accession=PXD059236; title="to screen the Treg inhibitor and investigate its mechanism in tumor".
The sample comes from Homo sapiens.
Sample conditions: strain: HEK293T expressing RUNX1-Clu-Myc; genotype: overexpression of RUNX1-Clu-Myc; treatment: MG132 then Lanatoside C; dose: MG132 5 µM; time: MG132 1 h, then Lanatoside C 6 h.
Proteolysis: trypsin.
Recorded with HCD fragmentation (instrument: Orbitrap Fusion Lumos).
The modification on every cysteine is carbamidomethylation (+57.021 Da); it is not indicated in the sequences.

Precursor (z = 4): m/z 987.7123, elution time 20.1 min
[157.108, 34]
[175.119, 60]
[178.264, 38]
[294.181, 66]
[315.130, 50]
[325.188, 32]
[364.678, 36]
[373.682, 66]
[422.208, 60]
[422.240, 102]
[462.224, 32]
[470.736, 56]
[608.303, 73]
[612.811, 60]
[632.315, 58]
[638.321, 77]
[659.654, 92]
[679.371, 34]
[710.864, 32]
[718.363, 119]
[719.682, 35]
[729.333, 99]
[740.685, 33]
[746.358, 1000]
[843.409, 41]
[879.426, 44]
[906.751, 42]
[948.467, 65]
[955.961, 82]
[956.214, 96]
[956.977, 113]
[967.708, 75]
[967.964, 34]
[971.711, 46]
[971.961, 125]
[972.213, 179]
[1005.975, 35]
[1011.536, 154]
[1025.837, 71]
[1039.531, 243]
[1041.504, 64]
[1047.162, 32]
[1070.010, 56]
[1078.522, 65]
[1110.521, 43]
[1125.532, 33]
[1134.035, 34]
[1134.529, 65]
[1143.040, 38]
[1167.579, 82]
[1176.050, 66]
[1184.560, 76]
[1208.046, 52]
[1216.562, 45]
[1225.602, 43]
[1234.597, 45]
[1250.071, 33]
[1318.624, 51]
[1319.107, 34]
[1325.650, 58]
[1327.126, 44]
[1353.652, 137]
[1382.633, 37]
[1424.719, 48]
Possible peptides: {"RPQYSNPPVQGEVM[+15.9949]EGADNQGAGEQGRPVRQNM[+15.9949]YR": 0.90}
Monoisotopic mass: 3946.8187 Da
Error: +0.3 ppm
Intensity explained: 67%
Bonds covered: 12 of 34
From protein: Y-box-binding protein 1 (YBX1, P67809)
Protein positions: 205-239
Neutral mass: 3946.820 Da
Annotated peaks:
175.119 → y1 +R
710.864 → y11(2+)
659.654 → y17(3+)
1110.521 → y20(2+) +GAD
740.685 → y20(3+)
632.315 → b5
746.358 → b6 +N
373.682 → b6(2+)
843.409 → b7 +P
422.208 → b7(2+)
470.736 → b8(2+) +P
1039.531 → b9 +V
1167.579 → b10 +Q
612.811 → b11(2+) +G
1353.652 → b12 +E
157.108 → y1-H2O
638.321 → y10-NH3(2+)
1078.522 → y20-CH4SO(2+)
729.333 → b6-NH3
364.678 → b6-H2O(2+)
462.224 → b8-NH3(2+)
718.363 → a6
1011.536 → a9
1325.650 → a12
971.711 → precursor-CH4SO(4+)
294.181 → int(PPV)
315.130 → int(QGE)
325.188 → int(PVQ)
422.240 → int(PPVQ)
608.303 → int(PPVQGE)
971.961 → precursor-CH4SO(4+) iso1
972.213 → precursor-CH4SO(4+) iso2